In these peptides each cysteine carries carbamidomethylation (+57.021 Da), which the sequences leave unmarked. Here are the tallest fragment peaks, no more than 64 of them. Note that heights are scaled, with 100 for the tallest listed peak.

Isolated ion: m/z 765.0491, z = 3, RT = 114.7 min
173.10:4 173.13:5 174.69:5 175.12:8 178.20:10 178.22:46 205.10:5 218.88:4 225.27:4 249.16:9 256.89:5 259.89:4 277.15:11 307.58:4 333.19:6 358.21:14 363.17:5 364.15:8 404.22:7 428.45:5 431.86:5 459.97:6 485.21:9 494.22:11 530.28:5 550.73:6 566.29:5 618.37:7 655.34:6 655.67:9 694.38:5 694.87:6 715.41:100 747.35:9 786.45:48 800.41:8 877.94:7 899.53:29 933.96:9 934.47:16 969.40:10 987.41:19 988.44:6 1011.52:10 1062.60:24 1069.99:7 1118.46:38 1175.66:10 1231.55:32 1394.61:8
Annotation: {"175.12": "y1", "333.19": "y3", "404.22": "y4", "618.37": "y6", "715.41": "y7", "358.21": "y7++", "786.45": "y8", "899.53": "y9", "1062.60": "y10", "1118.46": "b10", "1231.55": "b11", "1394.61": "b12", "249.16": "IY-CO internal", "277.15": "IY internal"}
Peptide call: LPQGCGEQTM[Oxidation]IYLAPTLAASR (confidence 0.85) / LP[Oxidation]QGCGEQTMIYLAPTLAASR (confidence 0.05)
Modified residues: oxidation on M10
Elemental formula: C98H161N27O32S2
Calculated mass: 2292.1242 Da
Precursor mass error: +0.5 ppm
Explained intensity: 53%
Cleavages seen: 9 of 20
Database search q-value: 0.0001
Neutral mass: 2292.125 Da
Order taken from the database: L1-M10, T16-L17, A19-S20

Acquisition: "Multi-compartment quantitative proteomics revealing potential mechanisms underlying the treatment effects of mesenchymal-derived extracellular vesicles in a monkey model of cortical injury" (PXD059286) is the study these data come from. Source organism: Macaca mulatta. The sample: material: depleted plasma; health: cortical injury of primary motor cortex; time: 14 days after injury (before second infusion). The peptides come from proteins digested with trypsin. Instrument and fragmentation method: Orbitrap Fusion Lumos, HCD.